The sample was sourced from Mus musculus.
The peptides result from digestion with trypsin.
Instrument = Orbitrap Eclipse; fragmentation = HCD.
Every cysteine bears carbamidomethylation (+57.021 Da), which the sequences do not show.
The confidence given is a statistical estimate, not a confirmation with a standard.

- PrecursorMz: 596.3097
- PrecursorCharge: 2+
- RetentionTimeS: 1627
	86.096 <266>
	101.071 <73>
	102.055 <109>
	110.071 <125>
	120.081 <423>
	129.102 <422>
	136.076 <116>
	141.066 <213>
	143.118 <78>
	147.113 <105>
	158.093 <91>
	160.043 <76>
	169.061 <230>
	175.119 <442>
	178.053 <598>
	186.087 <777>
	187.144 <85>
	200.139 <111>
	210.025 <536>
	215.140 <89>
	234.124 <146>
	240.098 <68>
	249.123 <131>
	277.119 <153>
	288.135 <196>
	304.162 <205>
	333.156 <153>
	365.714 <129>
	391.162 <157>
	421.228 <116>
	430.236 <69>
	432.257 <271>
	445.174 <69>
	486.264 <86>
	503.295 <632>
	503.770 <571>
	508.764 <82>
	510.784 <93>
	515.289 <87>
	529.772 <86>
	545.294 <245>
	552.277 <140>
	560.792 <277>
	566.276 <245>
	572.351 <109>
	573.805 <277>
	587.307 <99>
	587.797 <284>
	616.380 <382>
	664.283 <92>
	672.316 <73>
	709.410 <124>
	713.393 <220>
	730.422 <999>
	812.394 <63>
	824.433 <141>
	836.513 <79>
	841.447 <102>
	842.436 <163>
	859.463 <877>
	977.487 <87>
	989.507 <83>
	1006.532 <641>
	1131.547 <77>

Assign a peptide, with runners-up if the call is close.
ANFENLAKER
Estimated probability: 0.99

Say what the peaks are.
| m/z | ion |
|---|---|
| 730.422 | y(6) |
| 859.463 | y(7) |
| 186.087 | b(2) |
| 1006.532 | y(8) |
| 503.295 | y(4) |
| 503.770 | y(8) 2+ |
| 175.119 | y(1) |
| 120.081 | imm. F |
| 616.380 | y(5) |
| 587.797 | parent-NH3 2+ |
| 560.792 | y(9) 2+ |
| 432.257 | y(3) |
| 86.096 | imm. L/I |
| 169.061 | b(2)-NH3 |
| 713.393 | y(6)-NH3 |
| 304.162 | y(2) |
| 842.436 | y(7)-NH3 |
| 391.162 | internal NFE |
| 277.119 | internal FE |
| 333.156 | b(3) |
| 552.277 | y(9)-NH3 2+ |
| 249.123 | internal FE-CO |
| 365.714 | y(6) 2+ |
| 421.228 | y(7)-H2O 2+ |
| 200.139 | internal AK |
| 102.055 | imm. E |
| 841.447 | y(7)-H2O |
| 587.307 | parent-H2O 2+ |
| 158.093 | a(2) |
| 486.264 | y(4)-NH3 |
| 989.507 | y(8)-NH3 |
| 430.236 | y(7) 2+ |
| 445.174 | b(4)-NH3 |

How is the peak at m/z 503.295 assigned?
m/z 503.295: y(4), the last 4 residues (AKER), charge 1+.

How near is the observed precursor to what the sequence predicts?
The computed m/z is 596.3095; the error is therefore +0.4 ppm.